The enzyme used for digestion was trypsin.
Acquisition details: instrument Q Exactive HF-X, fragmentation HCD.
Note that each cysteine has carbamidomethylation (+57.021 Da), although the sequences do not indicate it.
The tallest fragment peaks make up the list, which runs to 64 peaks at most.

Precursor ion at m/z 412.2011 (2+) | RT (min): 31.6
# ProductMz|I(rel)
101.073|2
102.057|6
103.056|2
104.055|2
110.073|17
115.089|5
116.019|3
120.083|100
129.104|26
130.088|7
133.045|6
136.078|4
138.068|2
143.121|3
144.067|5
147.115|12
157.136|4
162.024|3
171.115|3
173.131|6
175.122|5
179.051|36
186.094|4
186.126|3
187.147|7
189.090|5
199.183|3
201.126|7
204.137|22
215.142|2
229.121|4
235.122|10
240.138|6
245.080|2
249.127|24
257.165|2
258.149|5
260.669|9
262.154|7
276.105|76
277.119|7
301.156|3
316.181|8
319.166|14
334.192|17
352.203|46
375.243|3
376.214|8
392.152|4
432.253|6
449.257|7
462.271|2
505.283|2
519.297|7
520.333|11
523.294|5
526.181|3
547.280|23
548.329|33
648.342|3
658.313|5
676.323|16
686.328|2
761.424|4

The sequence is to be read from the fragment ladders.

Taking the precursor at m/z 412.2011 with its charge of 2+, we get a neutral mass of 822.388 Da.

The y series goes from the C-terminus, and its starting value is water plus a proton (19.018):
y1 147.115: +128.097 = K
y2 204.137: +57.022 = G
y3 319.166: +115.029 = D
y4 432.253: +113.087 = L/I
y5 547.280: +115.027 = D
y6 676.323: +129.043 = E
The whole peptide (MH+) lies 147.07 above the last y ion, matching F

Take a proton (1.007) as the start and read the b series from the N-terminus:
b2 277.119: +276.112 = a gap that fits E + F (order open)
b3 392.152: +115.033 = D

We match the spectrum to FEDIDGK, calculated mass 822.376 Da. These steps cannot tell L from I.

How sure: 99%
Fragment annotation:
102.057	imm(E)
120.083	imm(F)
129.104	y1-H2O+
130.088	y1-NH3+
147.115	y1+
186.126	y2-H2O+
204.137	y2+
249.127	a2+
277.119	b2+
301.156	y3-H2O+
319.166	y3+
392.152	b3+
432.253	y4+
547.280	y5+
658.313	y6-H2O+
676.323	y6+